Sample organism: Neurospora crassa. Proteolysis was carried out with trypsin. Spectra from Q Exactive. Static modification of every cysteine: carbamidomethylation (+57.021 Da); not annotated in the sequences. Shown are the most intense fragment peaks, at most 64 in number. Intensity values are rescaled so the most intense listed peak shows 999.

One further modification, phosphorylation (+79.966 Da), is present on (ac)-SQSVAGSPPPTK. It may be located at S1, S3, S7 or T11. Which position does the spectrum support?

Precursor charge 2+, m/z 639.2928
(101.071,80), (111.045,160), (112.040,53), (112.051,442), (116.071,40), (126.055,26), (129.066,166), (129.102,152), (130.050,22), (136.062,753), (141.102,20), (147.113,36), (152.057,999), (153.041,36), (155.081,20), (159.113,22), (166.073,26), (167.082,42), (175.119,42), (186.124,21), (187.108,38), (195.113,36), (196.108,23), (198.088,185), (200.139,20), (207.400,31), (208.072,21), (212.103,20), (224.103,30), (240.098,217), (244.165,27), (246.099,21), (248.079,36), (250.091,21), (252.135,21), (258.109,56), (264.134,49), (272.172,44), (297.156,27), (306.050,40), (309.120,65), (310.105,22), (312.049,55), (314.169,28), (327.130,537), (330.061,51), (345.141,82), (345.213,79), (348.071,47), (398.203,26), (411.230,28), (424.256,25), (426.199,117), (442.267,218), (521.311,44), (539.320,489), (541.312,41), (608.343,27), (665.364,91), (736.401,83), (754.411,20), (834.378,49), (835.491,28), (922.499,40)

The modification lies on S7, hence (ac)-SQSVAGS(ph)PPPTK. Looking at b3 at 345.141 and y8 at 834.378, the match is with S7, not with S3. S7 accounts for y3 at 345.213, y4 at 442.267 and y5 at 539.320, which T11 cannot do. Judged by b2 at 258.109, b3 at 345.141 and y8 at 834.378, the fit is to S7 and not to S1.

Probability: 98%
Assignments: [(101.071, "imm Q"), (129.102, "y1-H2O"), (130.050, "b1"), (147.113, "y1"), (240.098, "b2-H2O"), (258.109, "b2"), (327.130, "b3-H2O"), (345.141, "b3"), (345.213, "y3"), (424.256, "y4-H2O"), (426.199, "b4-H2O"), (442.267, "y4"), (521.311, "y5-H2O"), (539.320, "y5"), (608.343, "y6-H3PO4"), (665.364, "y7-H3PO4"), (736.401, "y8-H3PO4"), (834.378, "y8"), (922.499, "y10-H3PO4")]